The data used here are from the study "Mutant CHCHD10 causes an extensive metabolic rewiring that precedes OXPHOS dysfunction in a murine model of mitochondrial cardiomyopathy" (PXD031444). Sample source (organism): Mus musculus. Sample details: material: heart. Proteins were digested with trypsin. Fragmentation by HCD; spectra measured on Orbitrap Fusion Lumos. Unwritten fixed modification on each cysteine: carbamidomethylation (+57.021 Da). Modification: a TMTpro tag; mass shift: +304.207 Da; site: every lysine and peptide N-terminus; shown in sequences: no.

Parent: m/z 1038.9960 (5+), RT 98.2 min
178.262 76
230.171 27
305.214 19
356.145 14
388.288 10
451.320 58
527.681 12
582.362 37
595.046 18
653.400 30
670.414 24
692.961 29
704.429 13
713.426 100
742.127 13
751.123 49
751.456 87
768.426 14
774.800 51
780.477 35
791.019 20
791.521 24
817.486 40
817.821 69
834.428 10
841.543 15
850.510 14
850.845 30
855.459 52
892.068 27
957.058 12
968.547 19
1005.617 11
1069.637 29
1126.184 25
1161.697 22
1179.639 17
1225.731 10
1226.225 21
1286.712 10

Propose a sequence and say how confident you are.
{"KQSKPVTTPEEIAQVATISANGDKDIGNIISDAMK": "99%"}

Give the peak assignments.
713.426 -> b11^3 | 751.456 -> b12^3 13C | 817.821 -> b14^3 13C | 451.320 -> y1 | 855.459 -> y5 | 774.800 -> b13^3 | 751.123 -> b12^3 | 817.486 -> b14^3 | 582.362 -> y2 | 850.845 -> b15^3 13C | 653.400 -> y3 | 692.961 -> b4^2 | 1069.637 -> b11^2 | 892.068 -> b8^2 | 1126.184 -> b12^2 | 670.414 -> b10^3 | 791.521 -> b6^2 13C | 1161.697 -> b13^2 | 1226.225 -> b14^2 13C | 791.019 -> b6^2 | 968.547 -> y6 | 305.214 -> cleaved tag | 595.046 -> b8^3 | 841.543 -> b7^2 | 768.426 -> y4 | 356.145 -> PEE internal | 850.510 -> b15^3 | 527.681 -> b6^3 | 957.058 -> y12^2 | 1225.731 -> b14^2